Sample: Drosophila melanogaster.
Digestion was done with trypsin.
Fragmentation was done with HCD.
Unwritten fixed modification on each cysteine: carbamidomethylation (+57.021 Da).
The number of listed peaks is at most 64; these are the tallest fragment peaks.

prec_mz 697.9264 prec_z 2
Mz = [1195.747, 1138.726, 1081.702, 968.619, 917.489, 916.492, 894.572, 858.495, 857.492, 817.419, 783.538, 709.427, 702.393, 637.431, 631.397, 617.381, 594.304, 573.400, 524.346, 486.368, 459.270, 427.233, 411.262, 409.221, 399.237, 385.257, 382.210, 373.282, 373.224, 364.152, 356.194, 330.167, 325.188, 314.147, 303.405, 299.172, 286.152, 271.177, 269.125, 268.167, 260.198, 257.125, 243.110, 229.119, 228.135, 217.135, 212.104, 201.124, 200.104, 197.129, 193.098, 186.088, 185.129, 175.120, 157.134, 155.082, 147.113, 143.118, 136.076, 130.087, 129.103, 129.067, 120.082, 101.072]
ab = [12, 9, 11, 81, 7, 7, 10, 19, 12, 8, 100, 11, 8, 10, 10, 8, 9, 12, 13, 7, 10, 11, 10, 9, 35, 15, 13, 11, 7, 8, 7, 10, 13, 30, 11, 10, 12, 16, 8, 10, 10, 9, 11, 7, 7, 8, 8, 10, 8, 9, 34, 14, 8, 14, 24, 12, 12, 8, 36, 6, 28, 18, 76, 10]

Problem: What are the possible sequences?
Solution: GAAGGIGQPLSLLLK (99%)

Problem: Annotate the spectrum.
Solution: y7+ 783.538, y9+ 968.619, a6+ 399.237, b5+ 314.147, y1-H2O+ 129.103, b2+ 129.067, int(AGG) 186.088, int(PLSLL) 524.346, y12+ 1195.747, y1+ 147.113, a5+ 286.152, y5+ 573.400, y3+ 373.282, y10+ 1081.702, b6+ 427.233, a2+ 101.072, int(PLSL) 411.262, y2+ 260.198, y8-NH3+ 894.572, int(PLSLLL) 637.431, int(IGQ) 299.172, b4+ 257.125, y11+ 1138.726, b6-H2O+ 409.221, b8-H2O+ 594.304, b3+ 200.104, y4+ 486.368, int(GIGQ) 356.194, int(GGI) 228.135, y1-NH3+ 130.087

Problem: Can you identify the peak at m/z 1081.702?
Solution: You are looking at y10+ at m/z 1081.702, which corresponds to the last 10 residues (IGQPLSLLLK), charge 1+.

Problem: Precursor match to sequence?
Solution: Computed m/z 697.9219, giving +6.4 ppm error.

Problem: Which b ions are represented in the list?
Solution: b2, b3, b4, b5 and b6.

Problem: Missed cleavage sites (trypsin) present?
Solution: None were missed.